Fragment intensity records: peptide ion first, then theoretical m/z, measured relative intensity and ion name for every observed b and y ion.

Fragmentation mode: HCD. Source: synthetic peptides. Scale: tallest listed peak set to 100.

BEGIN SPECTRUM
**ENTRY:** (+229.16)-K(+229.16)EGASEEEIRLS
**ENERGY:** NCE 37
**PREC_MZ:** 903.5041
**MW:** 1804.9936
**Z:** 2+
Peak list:
219.134 | 4.00 = y2 / 375.235 | 12.00 = y3 /
488.319 | 87.99 = y4 / 530.806 | 17.00 = b6++ /
587.428 | 37.99 = b1 / 595.327 | 47.00 = b7++ /
617.362 | 28.00 = y5 / 659.848 | 100.00 = b8++ /
716.390 | 16.00 = b9++ / 716.471 | 12.00 = b2 /
746.404 | 28.00 = y6 / 794.441 | 66.99 = b10++ /
844.529 | 7.00 = b4 / 850.983 | 8.00 = b11++ /
875.447 | 5.00 = y7 / 931.561 | 6.00 = b5 /
962.479 | 8.00 = y8 / 1033.516 | 4.00 = y9 /
1060.604 | 15.00 = b6 / 1090.537 | 31.01 = y10 /
1189.646 | 18.99 = b7 / 1219.580 | 20.00 = y11 /
1318.689 | 30.00 = b8 / 1431.773 | 6.00 = b9
END SPECTRUM

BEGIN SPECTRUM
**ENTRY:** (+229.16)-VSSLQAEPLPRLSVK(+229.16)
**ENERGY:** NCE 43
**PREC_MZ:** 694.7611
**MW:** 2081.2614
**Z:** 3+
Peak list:
329.239 | 66.02 = b1 / 376.276 | 68.02 = y1 /
416.271 | 36.01 = b2 / 464.811 | 25.00 = y6++ /
475.344 | 15.00 = y2 / 503.303 | 72.02 = b3 /
521.353 | 4.00 = y7++ / 562.376 | 40.99 = y3 /
569.879 | 100.00 = y8++ / 616.387 | 54.98 = b4 /
634.400 | 6.00 = y9++ / 669.919 | 7.00 = y10++ /
675.460 | 32.01 = y4 / 704.411 | 3.00 = b11++ /
733.948 | 7.00 = y11++ / 744.445 | 62.01 = b5 /
790.490 | 7.00 = y12++ / 804.470 | 3.00 = b13++ /
815.482 | 35.01 = b6 / 831.561 | 1.00 = y5 /
834.006 | 6.00 = y13++ / 854.004 | 2.00 = b14++ /
877.522 | 17.00 = y14++ / 928.614 | 7.00 = y6 /
944.525 | 39.99 = b7 / 1041.578 | 3.00 = b8 /
1138.751 | 20.00 = y8 / 1154.662 | 5.00 = b9 /
1267.794 | 3.00 = y9 / 1338.831 | 5.00 = y10 /
1466.889 | 3.00 = y11 / 1579.973 | 1.00 = y12
END SPECTRUM

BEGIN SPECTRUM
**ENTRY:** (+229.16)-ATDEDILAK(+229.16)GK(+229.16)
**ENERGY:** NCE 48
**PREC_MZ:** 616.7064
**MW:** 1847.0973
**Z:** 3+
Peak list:
301.207 | 29.00 = b1 / 376.276 | 16.00 = y1 /
395.781 | 2.00 = y3++ / 402.255 | 7.00 = b2 /
431.300 | 4.00 = y4++ / 433.297 | 41.99 = y2 /
487.842 | 4.00 = y5++ / 517.282 | 48.00 = b3 /
544.384 | 4.00 = y6++ / 646.325 | 12.00 = b4 /
761.352 | 100.00 = b5 / 790.555 | 2.00 = y3 /
861.592 | 5.00 = y4 / 874.436 | 20.00 = b6 /
974.676 | 3.00 = y5 / 987.520 | 11.00 = b7 /
1058.557 | 4.00 = b8
END SPECTRUM

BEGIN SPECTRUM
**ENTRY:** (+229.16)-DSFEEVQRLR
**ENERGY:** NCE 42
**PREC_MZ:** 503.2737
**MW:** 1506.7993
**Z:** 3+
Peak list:
175.119 | 91.99 = y1 / 222.656 | 4.00 = y3++ /
286.685 | 7.00 = y4++ / 288.203 | 30.00 = y2 /
336.219 | 52.98 = y5++ / 345.197 | 45.00 = b1 /
400.741 | 30.00 = y6++ / 432.229 | 100.00 = b2 /
444.304 | 3.00 = y3 / 465.262 | 5.00 = y7++ /
538.796 | 7.00 = y8++ / 572.363 | 8.00 = y4 /
579.298 | 71.00 = b3 / 582.312 | 52.00 = y9++ /
610.809 | 13.00 = b8++ / 667.351 | 4.00 = b9++ /
671.431 | 5.00 = y5 / 708.340 | 56.01 = b4 /
800.474 | 3.00 = y6 / 837.383 | 32.01 = b5 /
929.516 | 2.00 = y7 / 936.451 | 4.00 = b6 /
1064.510 | 3.00 = b7
END SPECTRUM

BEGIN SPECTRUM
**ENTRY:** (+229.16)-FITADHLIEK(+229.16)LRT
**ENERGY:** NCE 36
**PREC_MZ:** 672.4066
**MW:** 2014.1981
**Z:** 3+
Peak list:
276.167 | 3.00 = y2 / 373.758 | 9.00 = y4++ /
377.239 | 21.00 = b1 / 389.251 | 4.00 = y3 /
438.279 | 1.00 = y5++ / 457.750 | 40.99 = b6++ /
490.323 | 12.00 = b2 / 494.821 | 3.00 = y6++ /
514.292 | 12.00 = b7++ / 551.363 | 5.00 = y7++ /
570.834 | 3.00 = b8++ / 591.370 | 7.00 = b3 /
619.893 | 100.00 = y8++ / 635.356 | 2.00 = b9++ /
662.407 | 7.00 = b4 / 677.406 | 4.00 = y9++ /
712.925 | 5.00 = y10++ / 746.509 | 4.00 = y4 /
763.449 | 8.00 = y11++ / 777.434 | 79.00 = b5 /
813.985 | 2.00 = b10++ / 819.991 | 6.00 = y12++ /
870.527 | 3.00 = b11++ / 875.551 | 9.00 = y5 /
914.493 | 5.00 = b6 / 988.635 | 14.00 = y6 /
1101.719 | 7.00 = y7 / 1238.778 | 2.00 = y8 /
1269.704 | 1.00 = b9 / 1353.805 | 1.00 = y9
END SPECTRUM

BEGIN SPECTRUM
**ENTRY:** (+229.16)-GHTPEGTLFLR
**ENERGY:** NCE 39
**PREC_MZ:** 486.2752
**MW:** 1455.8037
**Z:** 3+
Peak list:
175.119 | 45.00 = y1 / 212.629 | 41.99 = b2++ /
263.153 | 18.01 = b3++ / 287.192 | 47.00 = b1 /
288.203 | 16.00 = y2 / 311.679 | 3.00 = b4++ /
376.200 | 3.00 = b5++ / 404.711 | 2.00 = b6++ /
424.251 | 100.00 = b2 / 435.271 | 22.00 = y3 /
466.764 | 4.00 = y8++ / 525.298 | 25.00 = b3 /
548.355 | 14.00 = y4 / 649.403 | 7.00 = y5 /
706.425 | 46.00 = y6 / 835.467 | 27.00 = y7 /
932.520 | 13.00 = y8
END SPECTRUM

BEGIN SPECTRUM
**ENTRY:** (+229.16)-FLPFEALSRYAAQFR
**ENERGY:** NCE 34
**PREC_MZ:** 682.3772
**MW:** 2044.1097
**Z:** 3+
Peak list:
175.119 | 42.99 = y1 / 322.187 | 6.00 = y2 /
377.239 | 32.01 = b1 / 378.195 | 1.00 = y6++ /
450.246 | 5.00 = y3 / 456.246 | 3.00 = y7++ /
490.323 | 48.00 = b2 / 499.762 | 3.00 = y8++ /
521.283 | 9.00 = y4 / 556.304 | 3.00 = y9++ /
587.375 | 1.00 = b3 / 591.823 | 100.00 = y10++ /
592.320 | 73.00 = y5 / 645.874 | 18.01 = b9++ /
727.406 | 3.00 = b10++ / 729.878 | 1.00 = y12++ /
734.444 | 9.00 = b4 / 755.383 | 14.00 = y6 /
762.924 | 6.00 = b11++ / 778.404 | 24.00 = y13++ /
798.443 | 11.00 = b12++ / 834.946 | 14.00 = y14++ /
862.472 | 21.00 = b13++ / 863.486 | 25.00 = b5 /
934.524 | 10.00 = b6 / 936.006 | 12.00 = b14++ /
1047.608 | 2.00 = b7
END SPECTRUM